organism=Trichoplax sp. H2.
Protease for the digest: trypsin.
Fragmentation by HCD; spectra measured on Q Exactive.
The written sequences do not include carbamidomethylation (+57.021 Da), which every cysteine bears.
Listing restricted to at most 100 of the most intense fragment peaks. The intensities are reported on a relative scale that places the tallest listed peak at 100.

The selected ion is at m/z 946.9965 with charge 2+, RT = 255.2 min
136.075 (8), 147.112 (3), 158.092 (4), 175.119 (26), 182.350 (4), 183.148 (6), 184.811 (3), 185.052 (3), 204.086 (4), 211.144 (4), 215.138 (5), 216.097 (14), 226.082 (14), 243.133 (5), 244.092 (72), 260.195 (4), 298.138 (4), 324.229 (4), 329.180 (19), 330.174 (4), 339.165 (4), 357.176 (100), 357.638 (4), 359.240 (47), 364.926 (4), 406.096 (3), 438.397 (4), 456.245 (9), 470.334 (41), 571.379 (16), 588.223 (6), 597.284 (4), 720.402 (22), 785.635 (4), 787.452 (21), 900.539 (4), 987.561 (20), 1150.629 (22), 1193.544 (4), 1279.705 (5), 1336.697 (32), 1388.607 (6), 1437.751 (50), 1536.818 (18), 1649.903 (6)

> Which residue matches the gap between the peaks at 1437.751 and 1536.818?
The spacing comes out at 99.067. That corresponds to valine (V), residue mass 99.068.

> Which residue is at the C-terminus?
K = lysine.

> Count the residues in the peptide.
Its length is 17 residues.

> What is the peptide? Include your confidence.
NELVTGEYSISETPLLK - 0.99

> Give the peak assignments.
147.112 y1; 260.195 y2; 470.334 y4; 571.379 y5; 787.452 y7; 900.539 y8; 987.561 y9; 1150.629 y10; 1336.697 y12; 1437.751 y13; 1536.818 y14; 1649.903 y15; 244.092 b2; 357.176 b3; 456.245 b4; 226.082 b2-H2O; 339.165 b3-H2O; 597.284 b6-NH3; 216.097 a2; 329.180 a3; 183.148 internal PL-CO; 211.144 internal PL; 215.138 internal EL-CO; 243.133 internal EL; 324.229 internal PLL; 136.075 immonium Y

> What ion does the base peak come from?
The peak at m/z 357.176 is the ion b3, which here means the first 3 residues (NEL), charge 1+.